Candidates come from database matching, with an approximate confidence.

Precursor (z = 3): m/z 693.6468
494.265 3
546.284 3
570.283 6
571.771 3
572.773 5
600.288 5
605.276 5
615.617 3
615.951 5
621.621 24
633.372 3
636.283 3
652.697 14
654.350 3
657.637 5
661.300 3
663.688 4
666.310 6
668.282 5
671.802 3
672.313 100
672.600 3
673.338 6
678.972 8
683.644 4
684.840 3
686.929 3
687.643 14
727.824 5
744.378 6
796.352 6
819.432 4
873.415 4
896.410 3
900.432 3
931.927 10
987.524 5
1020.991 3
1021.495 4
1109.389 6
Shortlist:
1. SEASLHPVLM[+15.9949]SEAPWNTR, carrying a calcium ion in place of two protons (+37.947 Da) at an undetermined site	weak, 40%
2. other	weak, 60%
Precursor neutral mass: 2077.919 Da
Peak labels:
| m/z | ion |
|---|---|
| 673.34 | y5 |
| 744.38 | y6 |
| 727.82 | y12^2 |
| 796.35 | y13^2 |
| 896.41 | y15^2 |
| 931.93 | y16^2 |
| 621.62 | y16^3 |
| 668.28 | b12^2 |
| 672.31 | p-CH4SO^3 |
| 687.64 | p-H2O^3 |

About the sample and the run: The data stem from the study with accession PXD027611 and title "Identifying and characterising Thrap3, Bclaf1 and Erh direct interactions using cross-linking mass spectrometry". Sampled organism(s): Mus musculus. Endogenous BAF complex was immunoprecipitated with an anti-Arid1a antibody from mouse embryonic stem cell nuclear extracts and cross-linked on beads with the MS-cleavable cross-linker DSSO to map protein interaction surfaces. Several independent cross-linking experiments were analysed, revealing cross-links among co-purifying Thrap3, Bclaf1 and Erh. Sample details: strain: mouse embryonic stem cells; material: nuclear extract; treatment: DSSO cross-linking; extract: anti-ARID1A immunoprecipitation, high-pH reversed-phase fractionated. The peptides result from digestion with trypsin. Note that the data were acquired on Orbitrap Fusion Lumos with CID fragmentation.